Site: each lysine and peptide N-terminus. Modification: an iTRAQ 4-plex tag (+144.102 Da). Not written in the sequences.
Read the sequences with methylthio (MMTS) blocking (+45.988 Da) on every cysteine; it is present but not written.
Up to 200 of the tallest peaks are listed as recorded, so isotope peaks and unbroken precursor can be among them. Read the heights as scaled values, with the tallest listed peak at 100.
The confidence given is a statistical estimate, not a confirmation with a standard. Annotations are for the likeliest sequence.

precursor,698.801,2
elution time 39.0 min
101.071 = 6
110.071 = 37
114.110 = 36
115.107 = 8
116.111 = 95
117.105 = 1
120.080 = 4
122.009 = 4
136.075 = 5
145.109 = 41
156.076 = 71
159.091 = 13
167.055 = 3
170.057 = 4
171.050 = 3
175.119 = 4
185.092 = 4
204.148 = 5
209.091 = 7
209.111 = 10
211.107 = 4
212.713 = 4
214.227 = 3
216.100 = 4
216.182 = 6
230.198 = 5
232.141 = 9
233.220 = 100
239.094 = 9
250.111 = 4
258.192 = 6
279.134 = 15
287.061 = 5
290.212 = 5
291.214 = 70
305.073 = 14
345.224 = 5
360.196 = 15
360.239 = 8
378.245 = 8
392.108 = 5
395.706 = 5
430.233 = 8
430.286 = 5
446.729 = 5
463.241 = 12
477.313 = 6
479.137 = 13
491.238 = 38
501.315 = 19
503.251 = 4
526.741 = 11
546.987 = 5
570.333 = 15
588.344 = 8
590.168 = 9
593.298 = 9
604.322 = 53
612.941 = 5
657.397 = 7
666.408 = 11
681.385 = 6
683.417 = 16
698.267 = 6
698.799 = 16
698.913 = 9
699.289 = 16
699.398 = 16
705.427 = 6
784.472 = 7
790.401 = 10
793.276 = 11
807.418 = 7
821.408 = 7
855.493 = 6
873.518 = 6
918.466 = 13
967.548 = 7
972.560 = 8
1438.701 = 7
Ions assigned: 156.076: y1 +H | 305.073: y2 +C | 392.108: y3 +S | 479.137: y4 +S | 793.276: y6 +WQ | 232.141: b1 +S | 360.196: b2 +Q | 491.238: b3 +M | 604.322: b4 +L | 790.401: b5 +W | 918.466: b6 +Q | 287.061: y2-H2O | 590.168: y5-NH3 | 204.148: a1 | 463.241: a3 | 698.799: p²⁺ | 101.071: imm(Q) | 110.071: imm(H) | 159.091: imm(W) | 145.109: whole tag | 114.110: tag reporter | 115.107: tag reporter | 116.111: tag reporter | 117.105: tag reporter
Leading candidate: SQMLWQSSCH
Est. probability: 0.99
PTMs: only the fixed ones
Formula: C55[13C]3H89N16[15N]O17S3
Calculated mass: 1395.5855 Da
Residues whose order the peaks leave open: none

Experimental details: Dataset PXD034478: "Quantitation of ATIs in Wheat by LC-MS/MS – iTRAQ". The study covers Triticum aestivum and Triticum turgidum subsp. durum. Flour extracted with 50% 1-propanol/Tris/DTT (total extractable protein), acetone precipitation, trypsin digestion, iTRAQ 4-plex labelling, high-pH RP fractionation into 12 fractions, nanoLC on PepMap C18 with Q Exactive HF DDA. The digest was prepared with trypsin. Instrument = Q Exactive HF.